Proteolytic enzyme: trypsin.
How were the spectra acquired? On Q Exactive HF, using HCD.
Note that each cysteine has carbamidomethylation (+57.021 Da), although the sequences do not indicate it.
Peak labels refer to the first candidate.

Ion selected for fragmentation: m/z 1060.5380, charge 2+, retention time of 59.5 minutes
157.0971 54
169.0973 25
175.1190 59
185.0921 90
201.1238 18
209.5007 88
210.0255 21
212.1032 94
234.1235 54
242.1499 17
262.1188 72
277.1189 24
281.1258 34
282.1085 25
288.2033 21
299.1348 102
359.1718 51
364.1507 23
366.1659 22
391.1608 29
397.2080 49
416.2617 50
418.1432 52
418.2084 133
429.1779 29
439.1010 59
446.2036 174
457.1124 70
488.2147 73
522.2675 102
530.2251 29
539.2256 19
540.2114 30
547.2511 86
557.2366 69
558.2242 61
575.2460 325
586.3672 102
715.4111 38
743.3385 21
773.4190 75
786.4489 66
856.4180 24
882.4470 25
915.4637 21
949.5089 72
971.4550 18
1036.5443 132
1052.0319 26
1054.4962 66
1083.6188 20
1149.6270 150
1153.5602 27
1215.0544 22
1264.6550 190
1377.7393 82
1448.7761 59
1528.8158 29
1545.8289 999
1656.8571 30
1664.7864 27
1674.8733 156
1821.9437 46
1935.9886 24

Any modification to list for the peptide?
No, nothing to report.

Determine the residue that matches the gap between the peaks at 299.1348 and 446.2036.
The match is phenylalanine (F): gap 147.0688, residue mass 147.0684.

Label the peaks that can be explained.
ion	m/z
y1	175.1190
y2	288.2033
y3	416.2617
y5	586.3672
y6	715.4111
y7	786.4489
y8	949.5089
y9	1036.5443
y10	1149.6270
y11	1264.6550
y12	1377.7393
y13	1448.7761
y14	1545.8289
y14^2+	773.4190
y15	1674.8733
y16	1821.9437
y17	1935.9886
b2	185.0921
b3	299.1348
b4	446.2036
b5	575.2460
b7	743.3385
b8	856.4180
b9	971.4550
y14-17	1528.8158
y15-18	1656.8571
b3-18	281.1258
b3-17	282.1085
b4-17	429.1779
b5-18	557.2366
b5-17	558.2242
b11-18	1153.5602
a2	157.0971
a4	418.2084
a5	547.2511
precursor-17^2+	1052.0319
int. PA	169.0973
int. LS	201.1238
int. PN	212.1032
int. NF-28	234.1235
int. IQ	242.1499
int. NF	262.1188
int. FE	277.1189
int. PNF	359.1718
int. YAE	364.1507
int. NFE	391.1608
int. PALD	397.2080
int. PNFE	488.2147

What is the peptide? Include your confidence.
SPNFEPALDLSYAEGIQLR
Certainty: 0.99